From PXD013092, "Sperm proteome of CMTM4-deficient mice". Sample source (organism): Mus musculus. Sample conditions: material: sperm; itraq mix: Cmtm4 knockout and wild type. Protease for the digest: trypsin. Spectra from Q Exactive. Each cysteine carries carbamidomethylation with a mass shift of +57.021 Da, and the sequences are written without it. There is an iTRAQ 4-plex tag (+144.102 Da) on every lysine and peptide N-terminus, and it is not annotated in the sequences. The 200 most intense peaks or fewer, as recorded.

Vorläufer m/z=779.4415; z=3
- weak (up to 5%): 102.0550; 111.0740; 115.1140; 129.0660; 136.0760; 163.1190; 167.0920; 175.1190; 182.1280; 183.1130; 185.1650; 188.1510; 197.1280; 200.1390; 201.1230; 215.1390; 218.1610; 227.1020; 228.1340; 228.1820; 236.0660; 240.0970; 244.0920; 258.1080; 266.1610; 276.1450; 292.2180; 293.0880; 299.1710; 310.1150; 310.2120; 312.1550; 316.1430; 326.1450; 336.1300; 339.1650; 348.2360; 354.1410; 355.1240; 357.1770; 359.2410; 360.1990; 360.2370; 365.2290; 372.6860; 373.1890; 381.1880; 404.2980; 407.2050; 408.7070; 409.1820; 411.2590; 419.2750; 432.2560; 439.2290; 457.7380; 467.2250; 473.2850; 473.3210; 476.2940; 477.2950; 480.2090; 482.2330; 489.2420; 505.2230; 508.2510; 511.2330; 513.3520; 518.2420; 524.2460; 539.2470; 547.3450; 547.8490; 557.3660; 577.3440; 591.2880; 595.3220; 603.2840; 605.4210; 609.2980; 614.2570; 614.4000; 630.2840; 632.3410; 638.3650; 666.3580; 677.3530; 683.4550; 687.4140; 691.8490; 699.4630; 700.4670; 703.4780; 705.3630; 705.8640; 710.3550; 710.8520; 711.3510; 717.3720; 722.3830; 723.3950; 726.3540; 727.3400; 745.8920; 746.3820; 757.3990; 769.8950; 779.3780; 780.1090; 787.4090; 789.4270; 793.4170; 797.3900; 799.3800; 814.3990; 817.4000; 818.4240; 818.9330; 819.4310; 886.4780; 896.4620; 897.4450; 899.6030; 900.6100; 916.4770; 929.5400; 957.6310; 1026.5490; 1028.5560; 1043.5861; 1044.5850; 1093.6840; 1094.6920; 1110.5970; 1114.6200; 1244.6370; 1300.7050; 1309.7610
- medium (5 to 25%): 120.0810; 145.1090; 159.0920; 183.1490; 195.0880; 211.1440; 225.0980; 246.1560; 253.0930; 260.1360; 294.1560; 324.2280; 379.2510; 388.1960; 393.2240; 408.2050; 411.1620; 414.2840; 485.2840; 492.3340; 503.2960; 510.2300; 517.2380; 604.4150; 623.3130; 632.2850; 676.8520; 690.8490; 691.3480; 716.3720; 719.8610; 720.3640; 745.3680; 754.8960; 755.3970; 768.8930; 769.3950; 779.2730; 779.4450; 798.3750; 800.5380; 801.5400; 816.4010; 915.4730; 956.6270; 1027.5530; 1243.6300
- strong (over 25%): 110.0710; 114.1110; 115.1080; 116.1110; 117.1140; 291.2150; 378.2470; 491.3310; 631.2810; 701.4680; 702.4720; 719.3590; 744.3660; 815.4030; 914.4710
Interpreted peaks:
y1	291.2150
y2	378.2470
y3	491.3310
y4	604.4150
y5	701.4680
y6	800.5380
y7	899.6030
y8	956.6270
y9	1093.6840
y9++	547.3450
y11	1309.7610
b1	260.1360
b2	388.1960
b3	517.2380
b4	631.2810
b5	744.3660
b6	815.4030
b7	914.4710
b8	1027.5530
b10	1243.6300
b11++	690.8490
b12++	719.3590
b13++	768.8930
b14++	818.4240
y2-H2O	360.2370
y3-H2O	473.3210
y5-H2O	683.4550
b4-NH3	614.2570
b5-H2O	726.3540
b5-NH3	727.3400
b6-H2O	797.3900
b6-NH3	798.3750
b7-H2O	896.4620
b7-NH3	897.4450
b9-H2O	1110.5970
b12-H2O++	710.3550
b12-NH3++	710.8520
a2	360.1990
a3	489.2420
a4	603.2840
a5	716.3720
a6	787.4090
a7	886.4780
p+++	779.4450
int(HG-CO)	167.0920
int(LS-H2O)	183.1130
int(PL-CO)	183.1490
int(HG)	195.0880
int(VP)	197.1280
int(NL-CO)	200.1390
int(LS)	201.1230
int(PL)	211.1440
int(IT)	215.1390
int(DH-CO)	225.0980
int(NL)	228.1340
int(QE-H2O)	240.0970
int(EN)	244.0920
int(DH)	253.0930
int(QE)	258.1080
int(HGV)	294.1560
int(NLA)	299.1710
int(DHG)	310.1150
int(VPL)	310.2120
int(PLL)	324.2280
int(TDH-H2O)	336.1300
int(ENL-H2O)	339.1650
int(TDH)	354.1410
int(ENL)	357.1770
int(HGVV)	393.2240
int(DHGV)	409.1820
int(TDHG)	411.1620
int(PLLS)	411.2590
int(ITDH)	467.2250
imm(E)	102.0550
imm(H)	110.0710
intact tag	145.1090
tag reporter	114.1110
tag reporter	115.1080
tag reporter	115.1140
tag reporter	116.1110
tag reporter	117.1140
imm(H) iso1	111.0740
y1 iso1	292.2180
y2 iso1	379.2510
y3 iso1	492.3340
b3 iso1	518.2420
y9++ iso1	547.8490
y4 iso1	605.4210
b4 iso1	632.2850
b11++ iso1	691.3480
b11++ iso2	691.8490
y5 iso1	702.4720
y5 iso2	703.4780
b12-NH3++ iso1	711.3510
a5 iso1	717.3720
b12++ iso1	719.8610
b12++ iso2	720.3640
b5 iso1	745.3680
b13++ iso1	769.3950
b13++ iso2	769.8950
b6-NH3 iso1	799.3800
y6 iso1	801.5400
b6 iso1	816.4010
b6 iso2	817.4000
b14++ iso1	818.9330
b14++ iso2	819.4310
y7 iso1	900.6100
b7 iso1	915.4730
b7 iso2	916.4770
y8 iso1	957.6310
b8 iso1	1028.5560
y9 iso1	1094.6920
b10 iso1	1244.6370
Likeliest peptide: DQENLAVITDHGVVPLLSK, probability 99%
Formula: C98[13C]6H174N26[15N]2O32
Protein: Outer dynein arm-docking complex subunit 2 (Odad2, B2RY50)
Residues: 904-922
Protein's organism: Mus musculus
Neutral mass: 2335.303 Da